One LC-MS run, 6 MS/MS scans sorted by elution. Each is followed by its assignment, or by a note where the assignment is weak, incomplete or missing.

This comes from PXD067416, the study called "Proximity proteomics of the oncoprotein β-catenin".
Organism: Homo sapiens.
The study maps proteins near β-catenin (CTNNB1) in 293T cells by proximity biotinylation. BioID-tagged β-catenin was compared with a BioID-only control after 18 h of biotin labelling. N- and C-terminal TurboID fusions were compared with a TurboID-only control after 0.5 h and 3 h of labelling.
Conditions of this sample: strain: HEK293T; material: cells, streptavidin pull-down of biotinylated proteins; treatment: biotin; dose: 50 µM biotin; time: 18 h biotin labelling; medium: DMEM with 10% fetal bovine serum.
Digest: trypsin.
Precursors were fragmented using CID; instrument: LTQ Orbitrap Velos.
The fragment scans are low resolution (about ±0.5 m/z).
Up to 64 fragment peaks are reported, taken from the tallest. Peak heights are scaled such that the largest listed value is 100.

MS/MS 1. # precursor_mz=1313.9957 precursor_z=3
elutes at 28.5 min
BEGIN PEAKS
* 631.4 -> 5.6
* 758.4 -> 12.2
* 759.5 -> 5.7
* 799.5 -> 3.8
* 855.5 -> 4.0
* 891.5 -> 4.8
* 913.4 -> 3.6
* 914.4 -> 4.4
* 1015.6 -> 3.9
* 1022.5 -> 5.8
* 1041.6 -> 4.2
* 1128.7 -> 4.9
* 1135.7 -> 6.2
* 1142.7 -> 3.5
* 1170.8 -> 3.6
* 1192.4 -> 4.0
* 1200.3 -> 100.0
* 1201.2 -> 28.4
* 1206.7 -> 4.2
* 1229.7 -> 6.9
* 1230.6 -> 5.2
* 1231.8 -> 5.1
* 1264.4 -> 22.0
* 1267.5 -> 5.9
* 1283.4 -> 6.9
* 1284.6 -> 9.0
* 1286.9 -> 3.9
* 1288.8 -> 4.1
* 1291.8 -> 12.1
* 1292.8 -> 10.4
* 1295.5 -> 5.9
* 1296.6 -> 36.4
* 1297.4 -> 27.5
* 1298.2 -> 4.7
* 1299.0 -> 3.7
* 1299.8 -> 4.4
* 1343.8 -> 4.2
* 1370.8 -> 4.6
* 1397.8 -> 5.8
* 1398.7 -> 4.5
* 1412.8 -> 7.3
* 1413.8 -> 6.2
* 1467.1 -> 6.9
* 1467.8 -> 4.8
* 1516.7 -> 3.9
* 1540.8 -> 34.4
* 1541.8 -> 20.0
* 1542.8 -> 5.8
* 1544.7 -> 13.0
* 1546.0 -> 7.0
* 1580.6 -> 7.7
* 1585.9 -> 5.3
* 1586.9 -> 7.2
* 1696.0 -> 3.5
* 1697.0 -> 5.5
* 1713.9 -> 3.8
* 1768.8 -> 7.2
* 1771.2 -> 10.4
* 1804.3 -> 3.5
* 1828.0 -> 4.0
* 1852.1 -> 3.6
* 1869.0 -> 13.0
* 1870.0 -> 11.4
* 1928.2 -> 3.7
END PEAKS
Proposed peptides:
#1 AIDVPGQVQVYELQPSN[Deamidated]LEADQPLQAIMEMGAVAADK (45%)
#2 AIDVPGQVQVYELQ[Deamidated]PSNLEADQPLQAIMEMGAVAADK (20%)
#3 AIDVPGQVQVYELQPSNLEADQ[Deamidated]PLQAIMEMGAVAADK (5%)
#4 AIDVPGQVQVYELQPSNLEADQPLQAIMEMGAVAADK isolated at M+1 (5%)
#5 another sequence or form (25%)
Measured neutral mass: 3938.965 Da
Annotated peaks (top candidate): 631.4 [y(7)] | 1022.5 [y(10)] | 1041.6 [b(19)^2] | 1135.7 [y(11)] | 1170.8 [b(11)] | 1200.3 [y(23)^2] | 1206.7 [y(12)] | 1264.4 [y(24)^2] | 1299.8 [b(12)] | 1412.8 [b(13)] | 1413.8 [b(13) 13C] | 1540.8 [b(14)] | 1541.8 [b(14) 13C] | 1544.7 [y(15)]

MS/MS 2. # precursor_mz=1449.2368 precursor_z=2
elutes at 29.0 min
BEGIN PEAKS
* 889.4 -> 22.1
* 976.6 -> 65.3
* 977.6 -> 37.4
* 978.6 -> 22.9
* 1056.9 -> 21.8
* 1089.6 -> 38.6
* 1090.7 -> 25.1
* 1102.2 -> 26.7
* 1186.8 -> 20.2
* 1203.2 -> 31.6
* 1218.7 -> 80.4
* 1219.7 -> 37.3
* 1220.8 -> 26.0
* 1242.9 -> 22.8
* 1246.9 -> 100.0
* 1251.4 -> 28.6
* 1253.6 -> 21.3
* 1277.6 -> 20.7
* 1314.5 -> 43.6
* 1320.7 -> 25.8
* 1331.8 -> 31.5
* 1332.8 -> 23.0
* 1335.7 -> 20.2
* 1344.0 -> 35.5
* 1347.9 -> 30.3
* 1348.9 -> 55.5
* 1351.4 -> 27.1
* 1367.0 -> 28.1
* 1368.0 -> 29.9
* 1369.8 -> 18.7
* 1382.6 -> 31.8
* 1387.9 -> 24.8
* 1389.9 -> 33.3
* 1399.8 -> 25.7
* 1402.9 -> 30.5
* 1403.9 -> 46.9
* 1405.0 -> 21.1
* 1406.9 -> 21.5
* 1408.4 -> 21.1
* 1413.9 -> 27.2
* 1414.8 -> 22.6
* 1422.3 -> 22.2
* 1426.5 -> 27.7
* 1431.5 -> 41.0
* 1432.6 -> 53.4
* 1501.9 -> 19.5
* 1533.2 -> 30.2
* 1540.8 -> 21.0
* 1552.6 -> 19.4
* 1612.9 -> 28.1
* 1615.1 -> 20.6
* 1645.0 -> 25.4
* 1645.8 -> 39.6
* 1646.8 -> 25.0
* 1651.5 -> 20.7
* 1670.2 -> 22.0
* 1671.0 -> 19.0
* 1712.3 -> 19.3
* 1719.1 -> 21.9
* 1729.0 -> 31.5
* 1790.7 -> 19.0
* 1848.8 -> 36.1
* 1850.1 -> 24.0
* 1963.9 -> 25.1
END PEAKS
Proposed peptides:
#1 LVDISYGGEN[Deamidated]GFNQAIELSTEVLSNVK (75%)
#2 another sequence or form (25%)
Measured neutral mass: 2896.459 Da
Annotated peaks: 889.4 [y(8)] | 976.6 [y(9)] | 977.6 [y(9) 13C] | 1089.6 [y(10)] | 1090.7 [y(10) 13C] | 1218.7 [y(11)] | 1219.7 [y(11) 13C] | 1253.6 [b(12)] | 1331.8 [y(12)] | 1332.8 [y(12) 13C] | 1402.9 [y(13)] | 1645.0 [y(15)] | 1848.8 [y(17)] | 1963.9 [y(18)]

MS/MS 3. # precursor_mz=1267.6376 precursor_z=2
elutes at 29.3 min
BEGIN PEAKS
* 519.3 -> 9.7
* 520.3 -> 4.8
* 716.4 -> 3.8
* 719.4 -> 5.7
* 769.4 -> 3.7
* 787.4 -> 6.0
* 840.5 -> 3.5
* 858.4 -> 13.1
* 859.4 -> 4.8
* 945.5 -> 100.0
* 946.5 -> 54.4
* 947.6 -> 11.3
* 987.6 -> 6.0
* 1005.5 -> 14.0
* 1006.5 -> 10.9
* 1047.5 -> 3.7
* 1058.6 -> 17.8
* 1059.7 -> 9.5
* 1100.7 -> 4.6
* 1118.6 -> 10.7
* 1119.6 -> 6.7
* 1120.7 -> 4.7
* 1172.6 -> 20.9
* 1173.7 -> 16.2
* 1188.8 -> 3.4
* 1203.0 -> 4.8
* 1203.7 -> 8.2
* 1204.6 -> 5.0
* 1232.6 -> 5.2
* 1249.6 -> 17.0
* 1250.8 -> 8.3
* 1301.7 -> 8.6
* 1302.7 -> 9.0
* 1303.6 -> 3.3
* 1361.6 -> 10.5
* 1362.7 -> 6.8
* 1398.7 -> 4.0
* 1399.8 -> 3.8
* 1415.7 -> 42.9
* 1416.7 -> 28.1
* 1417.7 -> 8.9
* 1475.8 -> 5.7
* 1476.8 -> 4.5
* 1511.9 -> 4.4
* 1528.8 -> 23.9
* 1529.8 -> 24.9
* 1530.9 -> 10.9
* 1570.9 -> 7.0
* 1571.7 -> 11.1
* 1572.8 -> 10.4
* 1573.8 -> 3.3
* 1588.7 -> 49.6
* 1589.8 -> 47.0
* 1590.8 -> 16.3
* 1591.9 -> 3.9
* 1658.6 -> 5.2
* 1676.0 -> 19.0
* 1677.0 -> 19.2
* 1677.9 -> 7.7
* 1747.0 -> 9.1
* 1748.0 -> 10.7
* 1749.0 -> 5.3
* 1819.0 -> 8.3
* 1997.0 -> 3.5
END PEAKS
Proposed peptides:
#1 ELAAEMAAAFLNEN[Deamidated]LPESIFGAPK (45%)
#2 ELAAEMAAAFLNENLPESIFGAPK isolated at M+1 (45%)
#3 ELAAEMAAAFLN[Deamidated]ENLPESIFGAPK (5%)
Measured neutral mass: 2533.261 Da
Annotated peaks (top candidate): 519.3 [y(5)] | 716.4 [b(7)] | 719.4 [y(7)] | 769.4 [b(8)-18] | 787.4 [b(8)] | 840.5 [b(9)-18] | 858.4 [b(9)] | 859.4 [b(9) 13C] | 945.5 [y(9)] | 946.5 [y(9) 13C] | 987.6 [b(10)-18] | 1005.5 [b(10)] | 1006.5 [b(10) 13C] | 1058.6 [y(10)] | 1059.7 [y(10) 13C] | 1100.7 [b(11)-18] | 1118.6 [b(11)] | 1119.6 [b(11) 13C] | 1232.6 [b(12)] | 1302.7 [y(12)] | 1303.6 [y(12) 13C] | 1361.6 [b(13)] | 1362.7 [b(13) 13C] | 1398.7 [y(13)-18] | 1416.7 [y(13)] | 1417.7 [y(13) 13C] | 1511.9 [y(14)-18] | 1529.8 [y(14)] | 1530.9 [y(14) 13C] | 1571.7 [b(15)-18] | 1572.8 [b(15)-18 13C] | 1748.0 [y(16)] | 1749.0 [y(16) 13C] | 1819.0 [y(17)]

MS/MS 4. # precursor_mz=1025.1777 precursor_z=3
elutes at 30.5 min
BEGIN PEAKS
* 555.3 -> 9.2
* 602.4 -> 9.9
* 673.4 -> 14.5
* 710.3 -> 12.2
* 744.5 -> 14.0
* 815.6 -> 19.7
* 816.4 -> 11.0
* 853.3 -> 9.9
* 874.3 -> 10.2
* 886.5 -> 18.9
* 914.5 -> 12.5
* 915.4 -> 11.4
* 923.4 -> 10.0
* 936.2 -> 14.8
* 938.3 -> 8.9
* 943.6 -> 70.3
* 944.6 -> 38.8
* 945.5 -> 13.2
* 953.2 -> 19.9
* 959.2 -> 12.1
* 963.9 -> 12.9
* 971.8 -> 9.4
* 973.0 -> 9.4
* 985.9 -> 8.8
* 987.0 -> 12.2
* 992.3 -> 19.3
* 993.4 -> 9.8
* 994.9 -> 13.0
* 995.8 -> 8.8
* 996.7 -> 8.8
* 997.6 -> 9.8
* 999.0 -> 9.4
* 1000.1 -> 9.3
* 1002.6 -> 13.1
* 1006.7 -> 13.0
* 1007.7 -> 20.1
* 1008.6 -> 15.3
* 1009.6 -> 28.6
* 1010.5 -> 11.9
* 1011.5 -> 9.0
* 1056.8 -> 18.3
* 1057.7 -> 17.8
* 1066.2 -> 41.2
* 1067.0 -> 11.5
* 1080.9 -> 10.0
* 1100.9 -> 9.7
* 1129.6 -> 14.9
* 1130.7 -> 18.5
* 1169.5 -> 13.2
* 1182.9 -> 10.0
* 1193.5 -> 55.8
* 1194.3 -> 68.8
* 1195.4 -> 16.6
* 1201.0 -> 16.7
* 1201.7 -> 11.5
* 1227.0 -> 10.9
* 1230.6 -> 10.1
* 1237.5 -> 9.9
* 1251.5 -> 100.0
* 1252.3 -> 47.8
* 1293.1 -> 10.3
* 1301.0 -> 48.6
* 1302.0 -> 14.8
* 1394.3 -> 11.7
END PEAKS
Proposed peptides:
#1 GTEWVDPEDPTVIAENELLGAAAAIEAAAK with a sodium ion in place of a proton (+21.982 Da) (unlocalised) (40%)
#2 another sequence or form (60%)
Measured neutral mass: 3072.511 Da
Annotated peaks: 555.3 [b(5)-18] | 602.4 [y(6)] | 673.4 [y(7)] | 744.5 [y(8)] | 815.6 [y(9)] | 816.4 [y(9) 13C] | 886.5 [y(10)] | 943.6 [y(11)] | 944.6 [y(11) 13C] | 953.2 [b(17)^2] | 1009.6 [b(18)^2] | 1056.8 [y(12)] | 1066.2 [b(19)^2] | 1080.9 [y(22)^2] | 1193.5 [y(24)^2] | 1251.5 [y(25)^2] | 1293.1 [b(25)^2] | 1301.0 [y(26)^2]

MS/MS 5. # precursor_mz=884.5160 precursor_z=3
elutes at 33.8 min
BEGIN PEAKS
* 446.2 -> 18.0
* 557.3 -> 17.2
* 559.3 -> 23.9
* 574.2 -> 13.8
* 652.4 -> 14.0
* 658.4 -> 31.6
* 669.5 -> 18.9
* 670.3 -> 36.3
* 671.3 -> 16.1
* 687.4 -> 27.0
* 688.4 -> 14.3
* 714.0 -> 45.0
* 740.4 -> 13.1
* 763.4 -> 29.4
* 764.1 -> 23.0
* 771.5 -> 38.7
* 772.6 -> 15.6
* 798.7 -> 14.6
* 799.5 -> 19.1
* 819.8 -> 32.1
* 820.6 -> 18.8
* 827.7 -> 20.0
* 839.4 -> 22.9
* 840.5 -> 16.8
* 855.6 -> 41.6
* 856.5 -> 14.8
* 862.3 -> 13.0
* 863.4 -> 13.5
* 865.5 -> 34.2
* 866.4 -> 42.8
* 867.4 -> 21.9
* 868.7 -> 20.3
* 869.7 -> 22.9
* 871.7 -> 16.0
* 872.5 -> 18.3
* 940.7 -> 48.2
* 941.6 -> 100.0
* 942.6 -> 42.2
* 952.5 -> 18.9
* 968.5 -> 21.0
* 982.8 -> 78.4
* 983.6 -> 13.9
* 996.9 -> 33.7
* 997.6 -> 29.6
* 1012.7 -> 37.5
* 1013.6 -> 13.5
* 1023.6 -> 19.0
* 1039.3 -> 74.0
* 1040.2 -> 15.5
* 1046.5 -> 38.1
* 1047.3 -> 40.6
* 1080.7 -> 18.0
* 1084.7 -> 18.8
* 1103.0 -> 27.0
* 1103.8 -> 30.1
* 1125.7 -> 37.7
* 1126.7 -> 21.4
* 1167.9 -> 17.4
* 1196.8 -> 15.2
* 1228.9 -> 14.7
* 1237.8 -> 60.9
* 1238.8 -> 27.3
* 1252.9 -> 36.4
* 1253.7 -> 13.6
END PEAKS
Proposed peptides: unidentified
Measured neutral mass: 2650.526 Da

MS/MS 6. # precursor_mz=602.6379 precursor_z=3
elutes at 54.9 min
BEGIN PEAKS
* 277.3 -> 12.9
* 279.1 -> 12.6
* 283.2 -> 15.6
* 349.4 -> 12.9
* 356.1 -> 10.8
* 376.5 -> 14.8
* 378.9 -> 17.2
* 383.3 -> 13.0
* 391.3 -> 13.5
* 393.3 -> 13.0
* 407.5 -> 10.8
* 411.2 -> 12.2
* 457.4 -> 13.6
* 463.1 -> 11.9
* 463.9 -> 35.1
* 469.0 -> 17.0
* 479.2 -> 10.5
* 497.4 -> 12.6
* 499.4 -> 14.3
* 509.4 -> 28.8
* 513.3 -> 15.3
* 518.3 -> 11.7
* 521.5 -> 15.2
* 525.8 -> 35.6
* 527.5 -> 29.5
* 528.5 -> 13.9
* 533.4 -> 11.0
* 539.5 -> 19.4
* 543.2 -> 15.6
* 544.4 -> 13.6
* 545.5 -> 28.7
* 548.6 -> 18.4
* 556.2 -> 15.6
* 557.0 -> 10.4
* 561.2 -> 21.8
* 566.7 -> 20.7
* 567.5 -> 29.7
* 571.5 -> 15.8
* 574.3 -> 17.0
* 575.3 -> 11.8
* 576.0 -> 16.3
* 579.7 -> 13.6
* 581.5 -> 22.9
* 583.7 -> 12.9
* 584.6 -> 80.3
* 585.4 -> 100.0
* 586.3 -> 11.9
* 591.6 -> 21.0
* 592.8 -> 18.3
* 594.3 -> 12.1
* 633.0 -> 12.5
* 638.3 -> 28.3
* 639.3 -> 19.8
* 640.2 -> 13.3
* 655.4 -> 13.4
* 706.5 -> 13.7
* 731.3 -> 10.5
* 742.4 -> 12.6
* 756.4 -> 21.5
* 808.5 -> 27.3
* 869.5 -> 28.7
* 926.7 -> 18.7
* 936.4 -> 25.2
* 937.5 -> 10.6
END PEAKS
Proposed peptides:
#1 TGDAAQIVIGAGIN[Deamidated]MAM[Oxidation]R (35%)
#2 another sequence or form (65%)
Measured neutral mass: 1804.892 Da
Annotated peaks: 393.3 [y(3)] | 463.9 [b(10)^2] | 499.4 [b(11)^2] | 525.8 [y(10)^2] | 584.6 [b(13)^2] | 756.4 [b(8)] | 869.5 [b(9)] | 926.7 [b(10)]